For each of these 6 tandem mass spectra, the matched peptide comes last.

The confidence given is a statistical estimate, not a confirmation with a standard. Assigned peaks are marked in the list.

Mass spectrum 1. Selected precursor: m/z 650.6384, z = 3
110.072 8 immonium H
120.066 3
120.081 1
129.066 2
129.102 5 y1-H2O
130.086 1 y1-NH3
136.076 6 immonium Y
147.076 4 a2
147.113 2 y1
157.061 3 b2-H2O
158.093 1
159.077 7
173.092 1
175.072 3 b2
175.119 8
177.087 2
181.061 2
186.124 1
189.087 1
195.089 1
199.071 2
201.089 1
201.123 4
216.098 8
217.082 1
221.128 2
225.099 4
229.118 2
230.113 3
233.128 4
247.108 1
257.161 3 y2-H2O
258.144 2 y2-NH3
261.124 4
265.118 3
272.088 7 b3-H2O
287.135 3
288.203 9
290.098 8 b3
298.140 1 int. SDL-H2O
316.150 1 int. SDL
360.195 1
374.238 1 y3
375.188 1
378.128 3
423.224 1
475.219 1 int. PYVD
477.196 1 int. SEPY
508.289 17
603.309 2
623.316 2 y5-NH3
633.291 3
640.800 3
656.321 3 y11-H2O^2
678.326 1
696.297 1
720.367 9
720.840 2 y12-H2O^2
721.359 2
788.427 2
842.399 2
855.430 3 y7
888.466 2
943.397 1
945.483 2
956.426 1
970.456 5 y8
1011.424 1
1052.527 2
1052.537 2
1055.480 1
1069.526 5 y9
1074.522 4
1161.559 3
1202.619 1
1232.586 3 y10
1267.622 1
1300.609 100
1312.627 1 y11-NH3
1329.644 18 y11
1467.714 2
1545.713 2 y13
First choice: SSDLSEPYVDTNHEVQK with an M+2 precursor
P(correct): 0.99
Molecular formula: C82H126N22O33
Measured neutral mass: 1948.893 Da (M+2 peak)

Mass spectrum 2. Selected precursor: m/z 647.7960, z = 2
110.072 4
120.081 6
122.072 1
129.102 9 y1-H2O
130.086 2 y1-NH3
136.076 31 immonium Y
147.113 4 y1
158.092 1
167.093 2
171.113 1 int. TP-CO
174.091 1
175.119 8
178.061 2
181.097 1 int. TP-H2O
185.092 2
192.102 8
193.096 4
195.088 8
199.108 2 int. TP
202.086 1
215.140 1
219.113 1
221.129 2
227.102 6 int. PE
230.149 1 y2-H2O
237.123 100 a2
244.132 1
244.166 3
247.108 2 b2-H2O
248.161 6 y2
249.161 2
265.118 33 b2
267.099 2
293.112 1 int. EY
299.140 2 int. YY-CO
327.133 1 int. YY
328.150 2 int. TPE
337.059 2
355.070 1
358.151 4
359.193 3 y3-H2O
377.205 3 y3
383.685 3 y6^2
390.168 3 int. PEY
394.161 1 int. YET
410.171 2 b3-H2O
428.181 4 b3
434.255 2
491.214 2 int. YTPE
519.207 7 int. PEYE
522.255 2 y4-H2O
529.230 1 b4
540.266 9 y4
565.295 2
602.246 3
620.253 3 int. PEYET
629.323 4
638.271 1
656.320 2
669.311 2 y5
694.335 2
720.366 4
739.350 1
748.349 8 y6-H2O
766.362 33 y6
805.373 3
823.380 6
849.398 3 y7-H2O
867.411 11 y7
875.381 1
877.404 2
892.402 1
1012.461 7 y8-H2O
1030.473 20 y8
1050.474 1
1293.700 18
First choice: TYYTPEYETK
P(correct): 0.99
Molecular formula: C60H83N11O21
Measured neutral mass: 1293.577 Da
Peptide ends: one end was not made by the enzyme

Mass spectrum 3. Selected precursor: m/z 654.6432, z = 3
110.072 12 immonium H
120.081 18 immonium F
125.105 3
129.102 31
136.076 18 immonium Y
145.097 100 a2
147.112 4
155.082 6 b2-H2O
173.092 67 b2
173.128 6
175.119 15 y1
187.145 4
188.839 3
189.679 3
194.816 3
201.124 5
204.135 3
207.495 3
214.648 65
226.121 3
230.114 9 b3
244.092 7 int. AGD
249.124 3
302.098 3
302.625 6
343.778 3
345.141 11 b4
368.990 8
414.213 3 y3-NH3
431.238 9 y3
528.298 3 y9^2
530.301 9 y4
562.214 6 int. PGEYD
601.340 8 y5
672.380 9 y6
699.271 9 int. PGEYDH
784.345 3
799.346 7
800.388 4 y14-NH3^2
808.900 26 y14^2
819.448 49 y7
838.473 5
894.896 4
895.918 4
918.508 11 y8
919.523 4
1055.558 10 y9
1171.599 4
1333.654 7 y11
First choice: TAGDPGEYDHVFAAVQQR with an M+1 precursor
P(correct): 0.99
Molecular formula: C85H125N25O29
Measured neutral mass: 1960.908 Da (M+1 peak)

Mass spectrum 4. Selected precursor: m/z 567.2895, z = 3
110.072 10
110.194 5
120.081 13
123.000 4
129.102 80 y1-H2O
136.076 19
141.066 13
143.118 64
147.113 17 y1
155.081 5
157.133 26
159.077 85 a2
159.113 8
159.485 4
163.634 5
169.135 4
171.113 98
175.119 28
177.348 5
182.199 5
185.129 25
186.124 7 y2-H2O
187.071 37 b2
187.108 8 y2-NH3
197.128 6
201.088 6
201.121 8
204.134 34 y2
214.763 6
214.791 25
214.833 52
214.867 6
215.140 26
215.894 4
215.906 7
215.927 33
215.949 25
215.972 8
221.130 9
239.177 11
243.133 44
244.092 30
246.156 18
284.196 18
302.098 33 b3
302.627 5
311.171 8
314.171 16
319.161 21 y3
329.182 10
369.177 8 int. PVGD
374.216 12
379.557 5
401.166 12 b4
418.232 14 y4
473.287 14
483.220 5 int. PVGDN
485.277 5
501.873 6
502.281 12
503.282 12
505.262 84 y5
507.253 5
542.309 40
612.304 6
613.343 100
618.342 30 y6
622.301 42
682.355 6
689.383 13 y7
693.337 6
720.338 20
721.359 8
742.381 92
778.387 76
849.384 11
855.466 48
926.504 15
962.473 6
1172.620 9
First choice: DADVKPVGDNAISVDGK
P(correct): 0.99
Molecular formula: C71H118N20O28
Measured neutral mass: 1698.847 Da
Peptide ends: one end was not made by the enzyme

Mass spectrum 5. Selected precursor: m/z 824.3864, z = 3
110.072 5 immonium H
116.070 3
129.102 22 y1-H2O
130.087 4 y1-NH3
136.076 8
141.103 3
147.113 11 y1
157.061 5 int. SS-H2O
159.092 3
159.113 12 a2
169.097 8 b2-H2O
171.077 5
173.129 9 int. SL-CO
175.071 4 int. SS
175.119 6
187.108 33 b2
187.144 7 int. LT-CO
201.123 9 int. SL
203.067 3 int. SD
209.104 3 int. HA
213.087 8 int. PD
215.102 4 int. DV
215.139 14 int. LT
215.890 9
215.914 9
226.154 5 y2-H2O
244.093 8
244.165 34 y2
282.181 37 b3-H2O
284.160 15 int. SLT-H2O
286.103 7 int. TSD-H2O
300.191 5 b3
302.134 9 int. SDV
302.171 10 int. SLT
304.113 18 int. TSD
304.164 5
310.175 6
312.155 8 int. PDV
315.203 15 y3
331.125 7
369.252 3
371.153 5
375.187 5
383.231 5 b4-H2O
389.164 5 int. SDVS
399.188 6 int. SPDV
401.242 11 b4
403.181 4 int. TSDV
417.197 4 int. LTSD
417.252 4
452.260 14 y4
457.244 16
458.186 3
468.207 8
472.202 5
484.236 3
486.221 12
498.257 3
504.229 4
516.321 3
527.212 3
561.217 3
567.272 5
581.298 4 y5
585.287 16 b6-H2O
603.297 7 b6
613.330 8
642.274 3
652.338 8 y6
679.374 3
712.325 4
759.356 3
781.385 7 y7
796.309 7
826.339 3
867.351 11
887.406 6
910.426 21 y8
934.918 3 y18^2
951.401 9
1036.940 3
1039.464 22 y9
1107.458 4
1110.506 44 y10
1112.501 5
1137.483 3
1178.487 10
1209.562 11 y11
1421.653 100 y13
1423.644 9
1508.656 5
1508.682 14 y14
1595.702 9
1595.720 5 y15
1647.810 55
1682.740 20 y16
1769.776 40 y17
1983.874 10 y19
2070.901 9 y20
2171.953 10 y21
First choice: VSLTSDVSSSSPDVAEEEAEHAPK
P(correct): 0.99
Molecular formula: C102H163N27O44
Measured neutral mass: 2470.137 Da
Peptide ends: one end was not made by the enzyme

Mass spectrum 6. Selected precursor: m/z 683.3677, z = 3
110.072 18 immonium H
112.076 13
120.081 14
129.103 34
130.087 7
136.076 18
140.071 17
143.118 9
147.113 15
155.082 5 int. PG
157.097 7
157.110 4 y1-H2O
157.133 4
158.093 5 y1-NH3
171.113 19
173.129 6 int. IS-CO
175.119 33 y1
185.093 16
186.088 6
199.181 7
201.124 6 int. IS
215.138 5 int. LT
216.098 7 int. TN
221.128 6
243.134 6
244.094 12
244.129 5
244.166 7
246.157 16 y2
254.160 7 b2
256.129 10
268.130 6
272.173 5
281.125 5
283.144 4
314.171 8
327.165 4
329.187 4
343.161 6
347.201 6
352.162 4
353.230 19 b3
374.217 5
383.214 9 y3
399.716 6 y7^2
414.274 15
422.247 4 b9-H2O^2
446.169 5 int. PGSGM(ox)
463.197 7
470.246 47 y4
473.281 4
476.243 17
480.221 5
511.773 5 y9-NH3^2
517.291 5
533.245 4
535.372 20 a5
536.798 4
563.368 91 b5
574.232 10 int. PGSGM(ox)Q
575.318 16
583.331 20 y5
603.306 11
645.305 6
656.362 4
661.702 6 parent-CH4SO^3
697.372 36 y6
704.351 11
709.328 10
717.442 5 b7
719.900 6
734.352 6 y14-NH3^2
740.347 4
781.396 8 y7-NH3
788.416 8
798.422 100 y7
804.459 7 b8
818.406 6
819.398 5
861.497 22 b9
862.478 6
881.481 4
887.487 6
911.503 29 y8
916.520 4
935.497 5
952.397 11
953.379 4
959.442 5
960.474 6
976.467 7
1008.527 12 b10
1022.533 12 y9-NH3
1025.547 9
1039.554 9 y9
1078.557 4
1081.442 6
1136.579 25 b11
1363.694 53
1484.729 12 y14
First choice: RPVPIPGSGM(ox)QLTNISHAR with an M+1 precursor
P(correct): 0.99
Molecular formula: C87H147N29O26S
Measured neutral mass: 2047.081 Da (M+1 peak)

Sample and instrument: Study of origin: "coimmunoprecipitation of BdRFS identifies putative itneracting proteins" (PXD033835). The sample was sourced from Brachypodium distachyon. Digestion enzyme: trypsin. The mass spectrometer was Q Exactive HF. The software merged each recognised isotope cluster into one peak at charge 1.